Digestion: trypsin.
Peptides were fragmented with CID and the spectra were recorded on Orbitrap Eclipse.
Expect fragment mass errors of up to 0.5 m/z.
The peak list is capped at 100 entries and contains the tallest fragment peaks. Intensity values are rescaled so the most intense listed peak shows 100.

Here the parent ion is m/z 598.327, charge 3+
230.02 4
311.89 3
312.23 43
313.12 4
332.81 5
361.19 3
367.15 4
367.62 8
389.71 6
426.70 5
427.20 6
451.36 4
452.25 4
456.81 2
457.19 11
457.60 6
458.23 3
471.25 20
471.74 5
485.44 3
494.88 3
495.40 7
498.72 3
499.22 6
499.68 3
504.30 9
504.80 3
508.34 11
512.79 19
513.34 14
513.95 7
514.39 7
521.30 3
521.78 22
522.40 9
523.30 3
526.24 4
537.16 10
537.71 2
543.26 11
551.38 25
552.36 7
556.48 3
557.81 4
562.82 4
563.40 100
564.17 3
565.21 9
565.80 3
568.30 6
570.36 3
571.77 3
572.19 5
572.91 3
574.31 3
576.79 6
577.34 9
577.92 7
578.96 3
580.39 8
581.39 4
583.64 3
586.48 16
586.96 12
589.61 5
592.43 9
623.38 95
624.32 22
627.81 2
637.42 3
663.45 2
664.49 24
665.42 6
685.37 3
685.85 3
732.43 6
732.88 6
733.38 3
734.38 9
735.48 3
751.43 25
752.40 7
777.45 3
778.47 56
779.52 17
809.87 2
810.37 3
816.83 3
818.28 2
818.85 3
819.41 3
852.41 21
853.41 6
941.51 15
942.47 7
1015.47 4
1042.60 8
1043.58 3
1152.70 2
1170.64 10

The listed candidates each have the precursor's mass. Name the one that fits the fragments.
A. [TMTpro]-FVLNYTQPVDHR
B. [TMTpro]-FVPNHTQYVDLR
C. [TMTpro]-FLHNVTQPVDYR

Answer: A, [TMTpro]-FVLNYTQPVDHR.

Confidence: 99%
Annotation: 312.23 [y2]; 427.20 [y3]; 526.24 [y4]; 623.38 [y5]; 751.43 [y6]; 852.41 [y7]; 426.70 [y7++]; 1015.47 [y8]; 565.21 [y9++]; 551.38 [b2]; 664.49 [b3]; 778.47 [b4]; 941.51 [b5]; 471.25 [b5++]; 1042.60 [b6]; 521.78 [b6++]; 1170.64 [b7]; 734.38 [y6-NH3]; 512.79 [b6-H2O++]; 1152.70 [b7-H2O]; 508.34 [y8++ or y4-H2O]; 592.43 [prec-H2O+++]; 552.36 [b2 13C]; 624.32 [y5 13C]; 665.42 [b3 13C]; 735.48 [y6-NH3 13C]; 752.40 [y6 13C]; 779.52 [b4 13C]; 853.41 [y7 13C]; 942.47 [b5 13C]; 1043.58 [b6 13C]